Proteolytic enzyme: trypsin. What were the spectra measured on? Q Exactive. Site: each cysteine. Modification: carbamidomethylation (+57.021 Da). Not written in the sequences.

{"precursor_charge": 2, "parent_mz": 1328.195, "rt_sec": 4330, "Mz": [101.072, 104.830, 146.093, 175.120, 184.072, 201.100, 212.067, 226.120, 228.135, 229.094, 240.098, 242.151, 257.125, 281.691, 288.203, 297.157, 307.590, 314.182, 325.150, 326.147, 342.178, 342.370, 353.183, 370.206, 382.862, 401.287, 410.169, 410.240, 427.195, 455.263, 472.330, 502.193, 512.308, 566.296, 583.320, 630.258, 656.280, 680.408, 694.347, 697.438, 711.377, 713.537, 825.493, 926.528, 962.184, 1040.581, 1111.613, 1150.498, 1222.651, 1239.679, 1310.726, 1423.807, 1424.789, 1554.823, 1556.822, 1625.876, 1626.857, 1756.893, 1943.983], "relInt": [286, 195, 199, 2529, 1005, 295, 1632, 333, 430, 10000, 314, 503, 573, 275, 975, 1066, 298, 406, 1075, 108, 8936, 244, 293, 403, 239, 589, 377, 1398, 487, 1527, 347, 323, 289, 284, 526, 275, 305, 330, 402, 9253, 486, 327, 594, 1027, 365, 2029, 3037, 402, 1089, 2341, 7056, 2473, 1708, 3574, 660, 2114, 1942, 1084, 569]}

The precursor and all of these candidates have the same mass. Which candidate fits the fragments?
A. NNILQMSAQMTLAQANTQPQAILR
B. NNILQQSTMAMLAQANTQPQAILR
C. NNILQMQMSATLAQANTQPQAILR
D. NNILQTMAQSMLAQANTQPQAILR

Option B: NNILQQSTMAMLAQANTQPQAILR. The number of matched b and y ions is 16 for A, 20 for B, 16 for C and 17 for D.

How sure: 99%
Fragment ions: y1 175.120; y2 288.203; y3 401.287; y4 472.330; y6 697.438; y7 825.493; y8 926.528; y9 1040.581; y10 1111.613; y11 1239.679; y12 1310.726; y13 1423.807; y14 1554.823; y15 1625.876; y16 1756.893; b2 229.094; b3 342.178; b4 455.263; b5 583.320; b6 711.377; y6-NH3 680.408; y11-NH3 1222.651; b2-NH3 212.067; b3-NH3 325.150; b5-NH3 566.296; b6-NH3 694.347; a2 201.100; a3 314.182; int. QP 226.120; int. NI 228.135; int. LQ 242.151; int. QQ 257.125; int. PQA 297.157; int. LQQ 370.206; int. PQAI 410.240; imm Q 101.072